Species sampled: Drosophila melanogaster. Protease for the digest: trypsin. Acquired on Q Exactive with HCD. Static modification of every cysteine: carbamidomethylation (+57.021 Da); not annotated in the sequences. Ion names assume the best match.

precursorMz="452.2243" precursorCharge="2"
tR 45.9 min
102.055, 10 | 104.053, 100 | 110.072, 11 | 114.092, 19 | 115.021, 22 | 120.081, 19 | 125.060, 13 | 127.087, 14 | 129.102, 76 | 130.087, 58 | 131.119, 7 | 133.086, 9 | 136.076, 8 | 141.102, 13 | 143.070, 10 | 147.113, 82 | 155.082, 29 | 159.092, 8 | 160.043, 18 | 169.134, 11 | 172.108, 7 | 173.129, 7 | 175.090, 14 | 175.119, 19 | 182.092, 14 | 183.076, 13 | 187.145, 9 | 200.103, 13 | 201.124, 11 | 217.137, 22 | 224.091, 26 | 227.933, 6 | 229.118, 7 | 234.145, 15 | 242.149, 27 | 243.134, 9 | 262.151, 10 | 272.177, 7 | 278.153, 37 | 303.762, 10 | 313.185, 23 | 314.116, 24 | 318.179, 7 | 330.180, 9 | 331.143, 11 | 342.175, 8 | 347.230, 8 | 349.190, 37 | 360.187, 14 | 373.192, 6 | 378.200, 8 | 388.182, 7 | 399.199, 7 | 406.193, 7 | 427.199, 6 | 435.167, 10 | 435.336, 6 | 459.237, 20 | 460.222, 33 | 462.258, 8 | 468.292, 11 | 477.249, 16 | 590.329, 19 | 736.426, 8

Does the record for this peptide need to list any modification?
Yes (cyclisation to pyroglutamate on the N-terminus).

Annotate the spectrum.
y1 +K	147.11
y2 +M	278.15
y3 +A	349.19
y4 +Q	477.25
y5 +L	590.33
b2 +(-17.03)-QA	183.08
b3 +M	314.12
b4 +L	427.20
y1-H2O	129.10
y1-NH3	130.09
y4-H2O	459.24
y4-NH3	460.22
a2	155.08
internal QA-CO	172.11
internal QA	200.10
internal LQ	242.15
internal LQA	313.19
internal QAM	331.14
internal MLQ	373.19
immonium M	104.05

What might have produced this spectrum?
1. (-17.03)-QAMLQAMK, 0.99

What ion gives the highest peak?
m/z 104.053 is immonium M: the immonium ion of methionine.